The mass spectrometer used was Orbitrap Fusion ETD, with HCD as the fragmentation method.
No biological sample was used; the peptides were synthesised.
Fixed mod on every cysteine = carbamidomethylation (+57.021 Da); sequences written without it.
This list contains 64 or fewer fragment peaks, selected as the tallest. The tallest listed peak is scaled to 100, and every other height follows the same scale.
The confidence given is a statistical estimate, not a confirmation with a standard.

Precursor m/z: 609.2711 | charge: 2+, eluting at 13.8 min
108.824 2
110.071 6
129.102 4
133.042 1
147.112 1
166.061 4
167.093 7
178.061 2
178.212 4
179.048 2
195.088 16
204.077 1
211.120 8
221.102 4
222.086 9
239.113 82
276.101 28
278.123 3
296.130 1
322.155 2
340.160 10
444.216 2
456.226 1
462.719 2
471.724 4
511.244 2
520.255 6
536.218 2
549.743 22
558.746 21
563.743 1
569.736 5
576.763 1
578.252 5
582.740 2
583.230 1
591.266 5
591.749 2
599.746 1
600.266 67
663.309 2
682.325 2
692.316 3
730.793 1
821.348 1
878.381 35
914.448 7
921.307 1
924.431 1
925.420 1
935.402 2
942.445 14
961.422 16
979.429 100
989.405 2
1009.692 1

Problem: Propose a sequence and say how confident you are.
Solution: {"THTGERPYPC": 0.99}

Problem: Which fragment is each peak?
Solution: [(179.05, "y1"), (276.10, "y2"), (536.22, "y4"), (692.32, "y5"), (878.38, "y7"), (979.43, "y8"), (558.75, "y9++"), (239.11, "b2"), (340.16, "b3"), (682.33, "b6"), (942.45, "b8"), (471.72, "b8++"), (520.26, "b9++"), (961.42, "y8-H2O"), (549.74, "y9-H2O++"), (221.10, "b2-H2O"), (924.43, "b8-H2O"), (925.42, "b8-NH3"), (462.72, "b8-H2O++"), (511.24, "b9-H2O++"), (211.12, "a2"), (914.45, "a8"), (600.27, "p-H2O++"), (278.12, "internal-HTG-H2O"), (296.13, "internal-HTG"), (444.22, "internal-TGER"), (110.07, "immonium H"), (133.04, "immonium C(cam)")]

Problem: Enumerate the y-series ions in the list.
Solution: y1, y2, y4, y5, y7, y8 and y9.

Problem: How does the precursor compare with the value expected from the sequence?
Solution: Against the calculated m/z of 609.2720, the error is -1.5 ppm.

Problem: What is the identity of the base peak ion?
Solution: The m/z 979.429 peak is y8, meaning the last 8 residues (TGERPYPC), charge 1+.

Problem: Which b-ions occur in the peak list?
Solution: b2, b3, b6, b8 and b9.